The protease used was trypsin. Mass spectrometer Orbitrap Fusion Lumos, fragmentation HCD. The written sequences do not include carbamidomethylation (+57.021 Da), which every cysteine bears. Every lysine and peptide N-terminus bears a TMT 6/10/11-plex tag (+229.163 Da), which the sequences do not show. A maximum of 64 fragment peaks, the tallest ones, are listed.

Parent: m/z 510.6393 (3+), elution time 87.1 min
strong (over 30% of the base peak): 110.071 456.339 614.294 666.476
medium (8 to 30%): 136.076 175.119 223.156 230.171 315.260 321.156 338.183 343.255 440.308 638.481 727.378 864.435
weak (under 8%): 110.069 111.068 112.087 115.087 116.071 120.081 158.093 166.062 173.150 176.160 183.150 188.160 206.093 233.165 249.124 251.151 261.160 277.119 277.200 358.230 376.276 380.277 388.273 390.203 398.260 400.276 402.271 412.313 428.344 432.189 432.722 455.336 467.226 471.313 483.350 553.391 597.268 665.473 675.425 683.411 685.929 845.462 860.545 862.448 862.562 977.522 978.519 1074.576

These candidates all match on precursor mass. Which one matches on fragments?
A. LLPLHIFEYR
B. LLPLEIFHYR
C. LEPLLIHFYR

A, LLPLHIFEYR.

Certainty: secure
Marked peaks: 175.12 y1, 338.18 y2, 467.23 y3, 614.29 y4, 727.38 y5, 864.44 y6, 432.72 y6 2+, 977.52 y7, 1074.58 y8, 343.26 b1, 456.34 b2, 553.39 b3, 666.48 b4, 402.27 b5 2+, 158.09 y1-NH3, 321.16 y2-NH3, 597.27 y4-NH3, 315.26 a1, 428.34 a2, 638.48 a4, 223.16 int(LH-CO), 233.17 int(IF-CO), 249.12 int(FE-CO), 251.15 int(LH), 261.16 int(IF), 277.12 int(FE), 390.20 int(IFE), 110.07 imm. H, 112.09 imm. R-NH3, 120.08 imm. F, 136.08 imm. Y, 230.17 cleaved tag